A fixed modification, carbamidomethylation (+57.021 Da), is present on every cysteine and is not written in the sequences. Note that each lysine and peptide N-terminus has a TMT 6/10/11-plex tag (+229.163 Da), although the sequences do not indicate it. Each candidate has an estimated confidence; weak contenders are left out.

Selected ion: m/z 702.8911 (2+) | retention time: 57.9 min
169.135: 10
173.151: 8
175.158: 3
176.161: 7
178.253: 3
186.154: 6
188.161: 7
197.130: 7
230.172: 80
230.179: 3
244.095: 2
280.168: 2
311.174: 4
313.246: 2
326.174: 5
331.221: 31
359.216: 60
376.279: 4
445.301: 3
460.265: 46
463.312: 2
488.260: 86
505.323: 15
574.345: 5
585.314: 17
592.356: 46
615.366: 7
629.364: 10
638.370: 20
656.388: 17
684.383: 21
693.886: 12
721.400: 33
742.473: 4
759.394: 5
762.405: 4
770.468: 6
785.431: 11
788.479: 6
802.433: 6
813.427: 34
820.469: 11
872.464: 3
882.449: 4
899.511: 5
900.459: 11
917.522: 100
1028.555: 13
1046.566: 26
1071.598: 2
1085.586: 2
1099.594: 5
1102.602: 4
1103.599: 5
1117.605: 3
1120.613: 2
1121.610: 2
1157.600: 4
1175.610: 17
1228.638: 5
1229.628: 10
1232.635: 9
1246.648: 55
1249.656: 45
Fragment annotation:
169.135: internal-PV-CO
197.130: internal-PV
230.172: whole tag
326.174: internal-EPV
331.221: a1
359.216: b1
445.301: internal-SK
460.265: a2
488.260: b2
505.323: y2
574.345: y3-H2O
585.314: b3
592.356: y3
629.364: b7++
656.388: a4
684.383: b4
693.886: prec-H2O++
721.400: y4
770.468: internal-PVESK
785.431: a5
813.427: b5
820.469: y5
872.464: a6
882.449: b6-H2O
899.511: y6-H2O
900.459: b6
917.522: y6
1028.555: y7-H2O
1046.566: y7
Likeliest peptide: EEPVESKE
Confidence: 99%
Modifications: only the fixed ones; Calculated monoisotopic mass: 1403.7550 Da; Error: +9.0 ppm; Matched intensity: 72%; From protein: Sec-independent protein translocase protein TatA (tatA, B8G0N0); Protein positions: 74-81; Protein's organism: Desulfitobacterium hafniense; Neutral mass: 1403.768 Da; Residues the ladder does not order: none

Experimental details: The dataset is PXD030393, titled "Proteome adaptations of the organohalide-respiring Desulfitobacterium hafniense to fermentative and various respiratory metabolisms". Organism of origin: Desulfitobacterium hafniense DCB-2. Sample details: strain: DCB-2; material: cells; extract: OFF-Gel peptide fraction; fraction: 01. Protease: trypsin. Fragmentation by HCD; spectra measured on Orbitrap Fusion Lumos.